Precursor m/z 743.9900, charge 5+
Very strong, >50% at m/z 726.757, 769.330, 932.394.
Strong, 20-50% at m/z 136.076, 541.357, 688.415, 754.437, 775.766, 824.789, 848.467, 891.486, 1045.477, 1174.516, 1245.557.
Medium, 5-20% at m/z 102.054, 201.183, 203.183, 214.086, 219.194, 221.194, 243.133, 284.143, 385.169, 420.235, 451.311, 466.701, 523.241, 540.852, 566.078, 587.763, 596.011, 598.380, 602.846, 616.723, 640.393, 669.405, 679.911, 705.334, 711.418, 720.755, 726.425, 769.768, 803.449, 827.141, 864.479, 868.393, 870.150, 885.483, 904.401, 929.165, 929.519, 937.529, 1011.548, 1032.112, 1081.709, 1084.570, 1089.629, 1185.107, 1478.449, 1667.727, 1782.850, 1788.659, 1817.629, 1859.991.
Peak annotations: 102.054 [immonium E], 136.076 [immonium Y], 243.133 [internal IE], 420.235 [b1], 451.311 [y1], 541.357 [y4++], 598.380 [y5++], 616.723 [y8+++], 640.393 [y9+++], 669.405 [y10+++], 679.911 [y6++], 688.415 [y11+++], 705.334 [b4-CH4SO], 726.425 [y12+++], 769.330 [b4], 868.393 [b5-CH4SO], 904.401 [a5], 932.394 [b5], 1032.112 [y11++], 1045.477 [b6], 1081.709 [y4], 1174.516 [b7], 1245.557 [b8]
Suggested sequence: [iTRAQ8plex]-DM[Oxidation]SDYIEAFM[Oxidation]NGSAGK[iTRAQ8plex]YNPTK[iTRAQ8plex]K[iTRAQ8plex], probability 0.99
Mods: an iTRAQ 8-plex tag on the N-terminus, oxidation on M2, oxidation on M10, an iTRAQ 8-plex tag on K16, an iTRAQ 8-plex tag on K21 and an iTRAQ 8-plex tag on K22 | Theoretical neutral mass: 3714.9308 Da | Mass error: -4.6 ppm | Backbone bonds with an ion: 15 of 21 | Residues whose order the peaks leave open: M2-D4, F9-M10, G15-K16, P19-K21

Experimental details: The sample was sourced from Phaeodactylum tricornutum. Experimental condition: material: cells; fraction: fraction 3. Acquired on LTQ Orbitrap Velos.